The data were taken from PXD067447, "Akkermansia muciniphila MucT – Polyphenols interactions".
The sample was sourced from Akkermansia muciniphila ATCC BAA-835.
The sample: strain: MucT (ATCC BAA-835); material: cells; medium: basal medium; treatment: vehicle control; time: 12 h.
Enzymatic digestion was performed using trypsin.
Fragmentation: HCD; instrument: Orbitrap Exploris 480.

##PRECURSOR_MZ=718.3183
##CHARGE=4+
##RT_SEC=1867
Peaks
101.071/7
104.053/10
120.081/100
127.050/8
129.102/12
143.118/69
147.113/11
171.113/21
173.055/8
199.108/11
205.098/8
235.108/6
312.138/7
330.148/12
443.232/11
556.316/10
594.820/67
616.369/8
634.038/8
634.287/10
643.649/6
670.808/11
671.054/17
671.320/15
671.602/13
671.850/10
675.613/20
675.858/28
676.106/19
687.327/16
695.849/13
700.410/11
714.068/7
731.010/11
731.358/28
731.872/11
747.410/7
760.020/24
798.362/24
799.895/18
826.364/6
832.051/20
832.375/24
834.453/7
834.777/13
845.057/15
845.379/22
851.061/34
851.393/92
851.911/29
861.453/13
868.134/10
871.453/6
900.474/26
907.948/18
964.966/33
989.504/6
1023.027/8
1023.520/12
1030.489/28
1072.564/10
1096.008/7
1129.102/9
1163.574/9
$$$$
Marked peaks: 594.820: y11(2+), 695.849: y13(2+) +SD, 731.358: y14(2+) +A, 799.895: y15(2+) +H, 851.393: y16(2+) +C, 907.948: y17(2+) +I, 964.966: y18(2+) +N, 643.649: y18(3+), 1030.489: y19(2+) +M, 687.327: y19(3+), 1096.008: y20(2+) +M, 731.010: y20(3+), 760.020: y21(3+) +S, 798.362: y22(3+) +D, 832.051: y23(3+) +T, 851.061: y24(3+) +G, 173.055: b2 +GD, 714.068: precursor-17(4+), 205.098: int(FG), 104.053: immonium M, 120.081: immonium F
Assignment: GDFGTDSMMNICHASDSRESAAVELAR
Confidence: confident, 99%
PTMs: none; Theoretical neutral mass: 2869.2429 Da; Share of listed intensity explained: 49%; Cleavages seen: 14 of 26; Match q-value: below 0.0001
Further peaks fit a co-eluting peptide: GIPTMILVDKDGKPIQSSQNMEQLVK/4 at m/z 718.14, with 147.113: y1, 171.113: b2, 616.369: y5, 747.410: y6, 861.453: y7, 989.504: y8, 1163.574: y10